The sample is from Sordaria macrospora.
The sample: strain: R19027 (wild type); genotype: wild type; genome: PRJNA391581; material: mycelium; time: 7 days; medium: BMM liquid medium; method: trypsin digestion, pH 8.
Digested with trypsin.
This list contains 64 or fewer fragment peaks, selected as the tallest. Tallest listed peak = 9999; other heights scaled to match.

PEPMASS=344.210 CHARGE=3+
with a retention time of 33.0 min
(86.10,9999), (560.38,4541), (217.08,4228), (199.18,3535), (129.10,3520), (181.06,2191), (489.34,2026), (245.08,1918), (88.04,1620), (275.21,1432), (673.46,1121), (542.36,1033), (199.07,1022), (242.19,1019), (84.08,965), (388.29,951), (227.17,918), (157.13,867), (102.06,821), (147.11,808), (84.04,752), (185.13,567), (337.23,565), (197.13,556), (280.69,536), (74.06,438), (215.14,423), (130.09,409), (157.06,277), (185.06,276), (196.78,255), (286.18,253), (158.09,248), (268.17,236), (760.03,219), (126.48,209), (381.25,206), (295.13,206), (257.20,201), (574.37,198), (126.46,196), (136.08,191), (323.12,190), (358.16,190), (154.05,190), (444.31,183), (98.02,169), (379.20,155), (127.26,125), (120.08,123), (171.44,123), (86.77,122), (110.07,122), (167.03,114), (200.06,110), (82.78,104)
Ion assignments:
147.11,y1
74.06,y1²⁺
275.21,y2
388.29,y3
489.34,y4
560.38,y5
280.69,y5²⁺
673.46,y6
337.23,y6²⁺
245.08,b2
358.16,b3
129.10,y1-H2O
130.09,y1-NH3
257.20,y2-H2O
542.36,y5-H2O
88.04,a1
217.08,a2
157.13,internal LA-CO
185.13,internal LA
197.13,internal TL-H2O
199.18,internal LL-CO
215.14,internal TL
227.17,internal LL
242.19,internal LK
268.17,internal LAT-H2O
286.18,internal LAT
84.04,immonium E-H2O
84.08,immonium K-NH3
86.10,immonium L/I
102.06,immonium E
Candidate sequences:
* DELLATLKK 0.99
PTMs: none
Formula: C46H83N11O15
Share of listed intensity explained: 86%
Cleavages seen: 7 of 8
From protein: Proline--tRNA ligase (SMACR_01158, A0A8S8ZFQ8)
Observed mass: 1029.608 Da
Order not shown by the fragments: D1-E2